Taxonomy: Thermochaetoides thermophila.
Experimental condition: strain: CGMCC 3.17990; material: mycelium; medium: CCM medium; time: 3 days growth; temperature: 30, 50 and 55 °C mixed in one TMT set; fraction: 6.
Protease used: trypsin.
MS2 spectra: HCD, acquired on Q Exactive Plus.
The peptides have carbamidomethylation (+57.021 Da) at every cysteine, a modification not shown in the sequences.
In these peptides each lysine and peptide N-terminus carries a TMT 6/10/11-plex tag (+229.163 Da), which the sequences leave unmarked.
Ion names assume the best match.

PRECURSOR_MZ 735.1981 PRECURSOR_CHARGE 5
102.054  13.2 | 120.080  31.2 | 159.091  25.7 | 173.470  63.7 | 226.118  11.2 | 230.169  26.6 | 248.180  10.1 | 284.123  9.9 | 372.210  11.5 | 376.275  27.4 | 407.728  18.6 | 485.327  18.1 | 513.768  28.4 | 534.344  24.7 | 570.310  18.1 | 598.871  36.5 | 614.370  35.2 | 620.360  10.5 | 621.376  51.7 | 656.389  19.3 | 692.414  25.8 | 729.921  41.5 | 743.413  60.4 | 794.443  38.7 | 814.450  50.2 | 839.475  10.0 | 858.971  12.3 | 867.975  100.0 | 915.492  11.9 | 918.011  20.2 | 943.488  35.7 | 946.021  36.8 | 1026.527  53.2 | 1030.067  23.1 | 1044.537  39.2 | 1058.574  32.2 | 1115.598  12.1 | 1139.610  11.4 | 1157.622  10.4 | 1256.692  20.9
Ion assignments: E immonium 102.05, F immonium 120.08, W immonium 159.09, int(GPA) 226.12, tag ion 230.17, y1 376.28, b3 485.33, y3 534.34, y7++ 598.87, b4 614.37, int(FDK) 620.36, y4 621.38, y8++ 656.39, y5 692.41, y9++ 729.92, b5 743.41, y10++ 794.44, b6 814.45, y6 839.48, y11-H2O++ 858.97, y11++ 867.98, a7 915.49, b7 943.49, y13++ 946.02, b8-H2O 1026.53, y15++ 1030.07, b8 1044.54, y16++ 1058.57, y17++ 1115.60, b9-H2O 1139.61, b9 1157.62, b10 1256.69
Proposed peptide: AAIEEAETIVWNGPAGVFEFDKFASGTK 0.99
Mods: only the fixed ones
Molecular formula: C161[13C]12H262N35[15N]3O49
Theoretical neutral mass: 3670.9491 Da
Bond coverage: 22 of 27
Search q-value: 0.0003
Residues the ladder does not order: A1-I3, P14-A15, G16-V17, G26-T27